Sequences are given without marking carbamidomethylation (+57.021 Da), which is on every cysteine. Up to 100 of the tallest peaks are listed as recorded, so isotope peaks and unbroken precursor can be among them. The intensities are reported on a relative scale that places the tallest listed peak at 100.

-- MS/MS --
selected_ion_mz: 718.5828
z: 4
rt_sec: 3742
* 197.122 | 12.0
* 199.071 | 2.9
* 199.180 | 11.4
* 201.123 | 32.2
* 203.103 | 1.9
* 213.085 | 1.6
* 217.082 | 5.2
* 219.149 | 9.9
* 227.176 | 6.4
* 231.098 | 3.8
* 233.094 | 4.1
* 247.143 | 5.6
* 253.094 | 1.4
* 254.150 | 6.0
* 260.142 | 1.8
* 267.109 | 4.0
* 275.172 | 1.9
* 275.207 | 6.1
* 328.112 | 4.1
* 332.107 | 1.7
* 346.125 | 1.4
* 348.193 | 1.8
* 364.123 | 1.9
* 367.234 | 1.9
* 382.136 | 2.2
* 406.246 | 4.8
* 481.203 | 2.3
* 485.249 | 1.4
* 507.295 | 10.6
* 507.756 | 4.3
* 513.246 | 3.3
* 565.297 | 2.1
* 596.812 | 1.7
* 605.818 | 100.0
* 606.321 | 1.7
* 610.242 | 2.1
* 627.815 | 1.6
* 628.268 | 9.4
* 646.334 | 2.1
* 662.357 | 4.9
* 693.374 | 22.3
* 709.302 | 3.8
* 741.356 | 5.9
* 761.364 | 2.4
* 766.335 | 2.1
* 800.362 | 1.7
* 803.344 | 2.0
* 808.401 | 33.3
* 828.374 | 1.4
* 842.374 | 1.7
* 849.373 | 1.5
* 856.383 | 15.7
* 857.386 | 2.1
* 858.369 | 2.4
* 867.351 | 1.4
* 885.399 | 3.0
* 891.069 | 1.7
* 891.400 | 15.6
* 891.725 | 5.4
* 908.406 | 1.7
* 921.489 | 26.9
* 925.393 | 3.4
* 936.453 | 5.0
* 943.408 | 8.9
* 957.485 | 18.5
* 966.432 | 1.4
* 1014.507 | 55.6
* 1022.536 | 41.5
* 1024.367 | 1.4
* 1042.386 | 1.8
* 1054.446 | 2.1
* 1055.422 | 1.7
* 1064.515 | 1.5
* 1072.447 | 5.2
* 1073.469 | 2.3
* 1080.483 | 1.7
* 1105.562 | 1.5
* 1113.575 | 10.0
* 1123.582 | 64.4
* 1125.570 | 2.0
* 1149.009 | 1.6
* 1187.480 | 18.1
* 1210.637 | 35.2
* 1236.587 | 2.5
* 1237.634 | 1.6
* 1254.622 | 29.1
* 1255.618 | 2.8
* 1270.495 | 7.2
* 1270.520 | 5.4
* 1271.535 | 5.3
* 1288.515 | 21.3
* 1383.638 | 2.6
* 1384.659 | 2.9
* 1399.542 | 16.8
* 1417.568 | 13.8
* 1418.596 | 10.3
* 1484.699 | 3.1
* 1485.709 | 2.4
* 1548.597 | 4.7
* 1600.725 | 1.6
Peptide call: TVFVEHDLDSEDTEMTTIDWTMKK
Reliability: 0.99
Mods: none | Monoisotopic mass: 2870.2990 Da | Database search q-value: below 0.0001 | Protein match: Elongation factor 3 (SMACR_03040, A0A8S8ZNZ7) | Species: Sordaria macrospora
Explained peaks: 275.207 y2+; 406.246 y3+; 507.295 y4+; 254.150 y4++; 693.374 y5+; 808.401 y6+; 921.489 y7+; 1022.536 y8+; 1123.582 y9+; 1254.622 y10+; 627.815 y10++; 1383.638 y11+; 1484.699 y12+; 800.362 y13++; 908.406 y15++; 891.069 y22+++; 201.123 b2+; 348.193 b3+; 828.374 b7+; 925.393 b16++; 1105.562 y9-H2O+; 1236.587 y10-H2O+; 856.383 y14-NH3++; 328.112 internal-EDT-H2O; 332.107 internal-DSE; 346.125 internal-EDT; 364.123 internal-EHD-H2O; 382.136 internal-EHD; 481.203 internal-VEHD; 513.246 internal-FVEH; 1255.618 y10+ isotope; 1485.709 y12+ isotope
Probable co-eluting peptide: ILPVGPVDEIEQK [z=2] - 227.176 b2+; 275.172 y2+; 761.364 y6+; 957.485 y8+; 1014.507 y9+; 1113.575 y10+; 1210.637 y11+

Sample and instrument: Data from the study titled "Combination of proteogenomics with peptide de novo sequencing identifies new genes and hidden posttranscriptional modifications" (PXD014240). The analysed material came from Sordaria macrospora. Experimental condition: strain: R19027 (wild type); genotype: wild type; genome: PRJNA391581; material: mycelium; time: 7 days; medium: BMM liquid medium; method: trypsin digestion, pH 8. Proteins were cut into peptides with trypsin.